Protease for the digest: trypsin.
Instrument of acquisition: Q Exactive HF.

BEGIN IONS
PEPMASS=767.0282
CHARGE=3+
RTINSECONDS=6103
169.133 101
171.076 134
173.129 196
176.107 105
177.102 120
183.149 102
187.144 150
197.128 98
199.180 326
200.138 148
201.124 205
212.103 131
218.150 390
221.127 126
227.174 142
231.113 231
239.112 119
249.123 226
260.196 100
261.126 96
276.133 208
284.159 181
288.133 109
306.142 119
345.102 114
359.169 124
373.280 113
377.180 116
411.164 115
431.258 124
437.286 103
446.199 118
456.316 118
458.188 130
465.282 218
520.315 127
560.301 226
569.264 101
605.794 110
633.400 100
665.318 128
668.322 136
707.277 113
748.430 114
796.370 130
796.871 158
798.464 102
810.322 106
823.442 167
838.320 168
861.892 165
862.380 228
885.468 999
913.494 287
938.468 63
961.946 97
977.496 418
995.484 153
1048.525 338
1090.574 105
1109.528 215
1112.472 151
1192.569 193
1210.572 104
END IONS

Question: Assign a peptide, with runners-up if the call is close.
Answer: AGFTSIMFDGSHYPIDENVAK
Match probability: 99%
Other possibilities: none in contention

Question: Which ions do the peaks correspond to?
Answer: 200.14: y2-H2O+, 201.12: y2-NH3+, 218.15: y2+, 276.13: b3+, 288.13: internal GFT-H2O, 306.14: internal GFT, 359.17: b4-H2O+, 377.18: b4+, 431.26: y4+, 446.20: b5-H2O+, 458.19: internal DENV, 560.30: y5+, 665.32: y12++, 668.32: internal PIDENV, 796.37: y14++, 796.87: y14++ 13C, 861.89: y15++, 862.38: y15++ 13C, 885.47: y8+, 961.95: y17++, 1048.53: y9+

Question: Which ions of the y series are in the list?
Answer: y2, y4, y5, y8, y9, y12, y14, y15 and y17.